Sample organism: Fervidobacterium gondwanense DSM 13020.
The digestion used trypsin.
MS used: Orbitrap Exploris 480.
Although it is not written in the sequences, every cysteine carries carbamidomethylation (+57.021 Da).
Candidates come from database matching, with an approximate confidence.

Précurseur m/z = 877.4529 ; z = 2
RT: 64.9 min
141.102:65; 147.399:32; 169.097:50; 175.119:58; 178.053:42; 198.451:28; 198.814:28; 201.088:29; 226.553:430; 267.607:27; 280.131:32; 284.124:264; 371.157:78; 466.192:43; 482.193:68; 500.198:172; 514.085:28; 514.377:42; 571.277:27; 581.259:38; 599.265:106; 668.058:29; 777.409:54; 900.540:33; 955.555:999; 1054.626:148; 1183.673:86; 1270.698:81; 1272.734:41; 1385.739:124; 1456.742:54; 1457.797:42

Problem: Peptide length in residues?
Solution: Peptide length = 16 residues.

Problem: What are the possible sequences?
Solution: EAPADSEVPSQELLIR
Assignment confidence: near certain

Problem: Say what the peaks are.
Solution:
| m/z | ion |
|---|---|
| 141.102 | internal-AP-CO |
| 169.097 | internal-AP |
| 175.119 | y1 |
| 201.088 | b2 |
| 280.131 | b3-H2O |
| 284.124 | internal-PAD |
| 371.157 | internal-PADS |
| 466.192 | b5-H2O |
| 500.198 | internal-PADSE |
| 514.377 | y4 |
| 599.265 | internal-PADSEV |
| 777.409 | y14^2 |
| 955.555 | y8 |
| 1054.626 | y9 |
| 1183.673 | y10 |
| 1270.698 | y11 |
| 1385.739 | y12 |
| 1456.742 | y13 |